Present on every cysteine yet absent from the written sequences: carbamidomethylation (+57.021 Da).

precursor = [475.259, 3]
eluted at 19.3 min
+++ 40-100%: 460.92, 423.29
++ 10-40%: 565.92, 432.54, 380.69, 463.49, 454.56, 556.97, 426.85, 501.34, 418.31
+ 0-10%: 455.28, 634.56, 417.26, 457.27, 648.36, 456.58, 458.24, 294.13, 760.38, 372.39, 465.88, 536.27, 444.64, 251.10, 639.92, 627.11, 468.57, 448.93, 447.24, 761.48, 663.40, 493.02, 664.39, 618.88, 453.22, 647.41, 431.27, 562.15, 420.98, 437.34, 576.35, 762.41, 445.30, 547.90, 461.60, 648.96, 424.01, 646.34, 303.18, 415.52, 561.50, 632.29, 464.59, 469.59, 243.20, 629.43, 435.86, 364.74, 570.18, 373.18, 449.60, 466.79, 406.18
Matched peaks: 423.29 b3 or y11^3+, 565.92 y10^2+, 380.69 y7^2+, 556.97 y10-H2O^2+, 426.85 b11^3+, 501.34 y9^2+, 634.56 y11^2+, 294.13 b2, 760.38 y7, 536.27 b4, 447.24 y4, 663.40 y6, 647.41 b5-NH3
Possible sequences:
1. [Carbamyl]-LHELKPSEGSRK (probable, 90%)
Modifications: carbamylation on the N-terminus; Formula: C60H102N20O20; Theoretical neutral mass: 1422.7579 Da; Explained intensity: 38%; Cleavages seen: 8 of 11; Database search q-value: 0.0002; Protein's organism: Bacillus subtilis; Precursor neutral mass: 1422.755 Da; Stretches of unproven order: S7-E8, G9-R11

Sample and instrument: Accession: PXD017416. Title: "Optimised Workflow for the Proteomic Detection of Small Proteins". This one is from Bacillus subtilis subsp. subtilis str. 168. Sample details: strain: 168 trp+; material: cells; extract: Lys-C digest; method: LTQ Orbitrap Elite, CID. Peptides were fragmented with CID. The fragment scans are low resolution (about ±0.5 m/z).